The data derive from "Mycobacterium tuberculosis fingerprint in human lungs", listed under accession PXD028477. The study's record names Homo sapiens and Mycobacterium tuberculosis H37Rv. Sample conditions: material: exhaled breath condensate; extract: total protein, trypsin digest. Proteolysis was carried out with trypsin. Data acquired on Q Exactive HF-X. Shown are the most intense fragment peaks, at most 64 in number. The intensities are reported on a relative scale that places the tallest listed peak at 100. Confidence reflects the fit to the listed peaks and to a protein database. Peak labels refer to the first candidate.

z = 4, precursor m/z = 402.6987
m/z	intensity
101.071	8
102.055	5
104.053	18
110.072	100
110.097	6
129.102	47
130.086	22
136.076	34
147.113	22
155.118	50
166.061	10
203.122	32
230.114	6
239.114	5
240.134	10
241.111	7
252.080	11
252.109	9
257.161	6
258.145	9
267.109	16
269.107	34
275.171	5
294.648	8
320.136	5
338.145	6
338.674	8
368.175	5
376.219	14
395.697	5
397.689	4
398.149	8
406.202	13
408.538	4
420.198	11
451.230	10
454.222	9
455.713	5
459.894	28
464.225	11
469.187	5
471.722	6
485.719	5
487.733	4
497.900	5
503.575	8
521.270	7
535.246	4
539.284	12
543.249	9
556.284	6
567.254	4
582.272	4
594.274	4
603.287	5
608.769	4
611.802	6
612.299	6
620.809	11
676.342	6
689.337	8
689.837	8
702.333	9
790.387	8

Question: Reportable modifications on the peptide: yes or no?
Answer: Nope.

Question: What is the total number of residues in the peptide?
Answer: Peptide length = 13 residues.

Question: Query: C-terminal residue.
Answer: K (lysine).

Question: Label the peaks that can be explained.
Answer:
101.07 imm. Q
102.06 imm. E
104.05 imm. M
110.07 imm. H
129.10 y1-H2O
130.09 y1-NH3
136.08 imm. Y
147.11 y1
203.12 a2
230.11 TQ internal
239.11 HE-CO internal
241.11 MH-CO internal
252.11 HN internal
257.16 y2-H2O
258.15 y2-NH3
267.11 HE internal
269.11 MH internal
275.17 y2
320.14 HEA-H2O internal
338.15 HEA internal
338.67 y5²⁺
368.18 b3
376.22 y3
395.70 y6²⁺
398.15 MHE internal
451.23 HEAL internal
455.71 y7-NH3²⁺
459.89 y11³⁺
464.23 y7²⁺
469.19 MHEA internal
503.58 y12³⁺
521.27 y4-H2O
539.28 y4
556.28 y9²⁺
611.80 y10-H2O²⁺
612.30 y10-NH3²⁺
620.81 y10²⁺
676.34 y5
689.34 y11²⁺
689.84 y11²⁺ 13C
790.39 y6

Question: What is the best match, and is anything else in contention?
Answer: VMHEALHNHYTQK, very high, 99%

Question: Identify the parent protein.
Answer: Immunoglobulin gamma-1 heavy chain (P0DOX5, Homo sapiens), residues 429 to 441; the same sequence is also encoded elsewhere (other genes: 3).

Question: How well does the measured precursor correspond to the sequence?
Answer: theoretical_mz=402.6991; error=-1.1 ppm.